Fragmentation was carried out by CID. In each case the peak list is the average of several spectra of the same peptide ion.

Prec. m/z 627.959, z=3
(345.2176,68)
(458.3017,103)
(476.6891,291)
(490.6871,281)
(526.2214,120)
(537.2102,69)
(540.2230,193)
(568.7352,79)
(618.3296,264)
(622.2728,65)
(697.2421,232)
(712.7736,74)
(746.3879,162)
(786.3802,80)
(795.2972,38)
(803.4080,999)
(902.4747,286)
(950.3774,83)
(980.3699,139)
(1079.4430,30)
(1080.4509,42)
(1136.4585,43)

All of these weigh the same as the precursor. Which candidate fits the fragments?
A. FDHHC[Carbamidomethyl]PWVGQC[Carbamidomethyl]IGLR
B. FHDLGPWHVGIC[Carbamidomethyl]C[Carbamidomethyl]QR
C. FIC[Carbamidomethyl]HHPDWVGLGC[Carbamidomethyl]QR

Chosen: A (FDHHC[Carbamidomethyl]PWVGQC[Carbamidomethyl]IGLR). b and y ions matched to peaks: 15 for A, 0 for B and 0 for C.

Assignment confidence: very strong, 99%
Fragment ions: y3 at 345.2176, y4 at 458.3017, y5 at 618.3296, y6 at 746.3879, y7 at 803.4080, y8 at 902.4747, b4 at 537.2102, b5 at 697.2421, b7 at 980.3699, b7 2+ at 490.6871, b8 at 1079.4430, b8 2+ at 540.2230, b9 at 1136.4585, b9 2+ at 568.7352, b11 2+ at 712.7736, y7-NH3 at 786.3802, p-NH3 3+ at 622.2728